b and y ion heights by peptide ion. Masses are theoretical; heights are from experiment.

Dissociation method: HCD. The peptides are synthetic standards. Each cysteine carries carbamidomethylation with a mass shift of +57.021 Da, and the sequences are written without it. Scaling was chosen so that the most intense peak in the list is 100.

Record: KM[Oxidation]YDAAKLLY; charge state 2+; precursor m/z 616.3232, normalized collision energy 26
182.081	16	y(1)
276.138	8	b(2)
295.165	33	y(2)
408.249	3	y(3)
412.702	4	b(7) 2+
439.201	3	b(3)
469.244	62	b(8) 2+
525.786	100	b(9) 2+
536.344	7	y(4)
552.276	2	y(9) 2+
554.228	9	b(4)
625.265	6	b(5)
678.419	4	y(6)
696.302	26	b(6)
793.445	5	y(7)
824.397	32	b(7)
937.481	25	b(8)
956.509	17	y(8)
1103.544	15	y(9)

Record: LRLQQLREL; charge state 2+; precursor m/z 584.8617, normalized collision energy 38
270.192	7	b(2)
320.200	2	b(5) 2+
383.277	2	b(3)
417.246	5	y(3)
454.793	11	b(7) 2+
511.335	8	b(4)
519.314	3	b(8) 2+
528.320	100	y(8) 2+
530.330	6	y(4)
639.394	16	b(5)
658.388	9	y(5)
752.478	8	b(6)
786.447	20	y(6)
899.531	26	y(7)

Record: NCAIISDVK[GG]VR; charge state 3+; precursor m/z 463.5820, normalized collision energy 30
175.119	35	y(1)
258.666	6	y(3) 2+
274.187	51	y(2)
275.081	49	b(2)
308.200	13	y(4) 2+
346.118	67	b(3)
365.714	4	y(5) 2+
409.230	13	y(6) 2+
459.202	51	b(4)
465.772	11	y(7) 2+
516.325	100	y(3)
522.314	4	y(8) 2+
572.286	7	b(5)
615.394	34	y(4)
637.848	20	y(10) 2+
730.421	38	y(5)
817.453	93	y(6)
930.537	32	y(7)

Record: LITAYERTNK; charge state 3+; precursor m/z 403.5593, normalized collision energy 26
147.113	4	y(1)
227.175	9	b(2)
261.156	1	y(2)
405.709	18	y(6) 2+
441.227	19	y(7) 2+
491.751	100	y(8) 2+
518.305	4	y(4)
548.293	15	y(9) 2+
647.347	9	y(5)
810.410	31	y(6)
881.448	11	y(7)
982.495	3	y(8)

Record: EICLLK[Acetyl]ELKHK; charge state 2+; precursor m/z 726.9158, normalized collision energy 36
147.113	34	y(1)
243.134	24	b(2)
284.172	85	y(2)
403.165	73	b(3)
412.267	36	y(3)
469.295	11	y(7) 2+
516.249	26	b(4)
525.351	35	y(4)
525.837	7	y(8) 2+
605.852	24	y(9) 2+
654.393	37	y(5)
799.438	6	b(6)
824.499	92	y(6)
937.583	100	y(7)
1050.667	37	y(8)
1210.698	60	y(9)

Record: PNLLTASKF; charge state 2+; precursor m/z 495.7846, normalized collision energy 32
166.086	29	y(1)
212.103	100	b(2)
277.153	5	y(5) 2+
294.181	23	y(2)
325.187	60	b(3)
381.213	17	y(3)
438.271	11	b(4)
452.250	18	y(4)
539.319	4	b(5)
553.298	42	y(5)
610.356	4	b(6)
666.382	33	y(6)
697.388	3	b(7)
779.466	23	y(7)
893.509	30	y(8)

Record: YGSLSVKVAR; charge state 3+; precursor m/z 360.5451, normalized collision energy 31
175.119	21	y(1)
221.092	6	b(2)
237.163	9	y(4) 2+
246.156	15	y(2)
286.698	5	y(5) 2+
308.124	3	b(3)
330.214	32	y(6) 2+
345.224	41	y(3)
386.756	20	y(7) 2+
430.272	14	y(8) 2+
458.782	38	y(9) 2+
473.319	81	y(4)
572.388	44	y(5)
659.420	100	y(6)
772.504	12	y(7)

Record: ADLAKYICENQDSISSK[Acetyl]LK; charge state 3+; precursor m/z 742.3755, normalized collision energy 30
147.113	13	y(1)
187.071	13	b(2)
260.197	11	y(2)
300.155	29	b(3)
371.193	13	b(4)
430.302	11	y(3)
468.236	2	b(8) 2+
499.287	8	b(5)
517.334	27	y(4)
524.288	1	y(9) 2+
589.779	3	b(10) 2+
604.366	100	y(5)
653.808	16	b(11) 2+
662.351	23	b(6)
711.322	4	b(12) 2+
717.451	36	y(6)
725.846	3	y(12) 2+
775.435	44	b(7)
804.483	62	y(7)
919.509	76	y(8)
927.967	8	y(15) 2+
935.466	16	b(8)
963.485	11	y(16) 2+
1020.028	6	y(17) 2+
1047.568	14	y(9)
1064.508	15	b(9)
1077.541	3	y(18) 2+
1161.611	10	y(10)
1178.551	8	b(10)
1290.654	2	y(11)
1306.610	1	b(11)
1508.669	1	b(13)
1563.768	1	y(13)

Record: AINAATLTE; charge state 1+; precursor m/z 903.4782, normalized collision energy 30
185.128	20	b(2)
249.108	35	y(2)
299.171	100	b(3)
370.208	99	b(4)
441.246	35	b(5)
542.293	47	b(6)
655.377	12	b(7)